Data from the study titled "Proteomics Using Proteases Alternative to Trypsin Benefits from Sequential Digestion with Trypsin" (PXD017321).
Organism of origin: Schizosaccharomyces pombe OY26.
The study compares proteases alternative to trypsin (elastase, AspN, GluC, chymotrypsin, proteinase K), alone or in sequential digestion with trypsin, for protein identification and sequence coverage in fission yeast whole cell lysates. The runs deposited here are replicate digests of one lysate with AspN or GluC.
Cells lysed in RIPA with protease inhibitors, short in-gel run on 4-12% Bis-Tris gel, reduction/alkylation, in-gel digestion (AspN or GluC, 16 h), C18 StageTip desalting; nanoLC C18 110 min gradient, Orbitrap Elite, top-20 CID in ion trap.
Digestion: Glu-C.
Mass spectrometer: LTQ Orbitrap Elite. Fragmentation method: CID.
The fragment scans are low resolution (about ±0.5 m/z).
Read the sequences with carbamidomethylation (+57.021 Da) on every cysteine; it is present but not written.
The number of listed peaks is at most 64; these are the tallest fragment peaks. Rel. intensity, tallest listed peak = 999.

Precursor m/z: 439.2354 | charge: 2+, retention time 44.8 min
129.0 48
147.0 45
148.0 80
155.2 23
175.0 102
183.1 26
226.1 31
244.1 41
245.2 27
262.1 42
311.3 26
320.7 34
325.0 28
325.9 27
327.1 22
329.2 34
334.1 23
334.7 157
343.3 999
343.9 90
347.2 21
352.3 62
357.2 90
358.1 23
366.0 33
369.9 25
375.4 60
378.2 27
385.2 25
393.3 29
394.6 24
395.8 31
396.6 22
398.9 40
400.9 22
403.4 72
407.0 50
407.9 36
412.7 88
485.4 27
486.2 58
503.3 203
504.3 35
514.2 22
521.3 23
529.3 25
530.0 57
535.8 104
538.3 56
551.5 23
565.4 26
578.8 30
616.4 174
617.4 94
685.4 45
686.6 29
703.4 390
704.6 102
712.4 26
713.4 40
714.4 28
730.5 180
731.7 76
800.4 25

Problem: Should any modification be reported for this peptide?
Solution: No, none.

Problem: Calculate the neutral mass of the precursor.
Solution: 876.456 Da; that is (m/z − 1.00728) times 2.

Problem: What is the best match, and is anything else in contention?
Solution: SSSIKINE (prob. 0.99)

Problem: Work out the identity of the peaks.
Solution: y6-H2O 2+ at 343.3, y6 at 703.4, y4 or b5 at 503.3, b7 at 730.5, y5 or b6 at 616.4, b2 at 175.0, y6 iso1 at 704.6, b4-H2O or y3-H2O at 357.2, y6-H2O at 685.4, b7-NH3 at 713.4, b7-H2O at 712.4

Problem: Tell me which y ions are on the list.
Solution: y6.

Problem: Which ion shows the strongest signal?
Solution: The peak at m/z 343.3 is the ion y6-H2O 2+, which here means the last 6 residues (SIKINE), charge 2+ after loss of water.

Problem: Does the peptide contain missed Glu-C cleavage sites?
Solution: No missed cleavages.